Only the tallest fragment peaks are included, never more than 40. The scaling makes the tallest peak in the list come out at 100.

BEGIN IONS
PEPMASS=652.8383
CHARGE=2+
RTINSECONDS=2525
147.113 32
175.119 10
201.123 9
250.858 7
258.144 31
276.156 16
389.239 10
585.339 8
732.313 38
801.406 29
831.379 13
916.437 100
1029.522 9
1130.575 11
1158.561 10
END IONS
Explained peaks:
147.11 → y1
201.12 → internal-VT
258.14 → y2-H2O
276.16 → y2
389.24 → y3
585.34 → b5
801.41 → b7
916.44 → b8
1029.52 → b9
1130.58 → a10
1158.56 → b10
Peptide call: SRLEVTDDLEK
Match confidence: confident, 99%
Molecular formula: C54H93N15O22; Precursor error: +0.1 ppm; Intensity explained: 80%; Cleavages seen: 5 of 10; Protein's organism: Homo sapiens; Neutral mass: 1303.662 Da; Stretches of unproven order: S1-V5, T6-D7

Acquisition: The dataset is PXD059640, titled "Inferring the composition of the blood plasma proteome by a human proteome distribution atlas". Sampled organism(s): Homo sapiens. The proteins had been digested by trypsin. Fragment spectra were generated by HCD and measured on Q Exactive.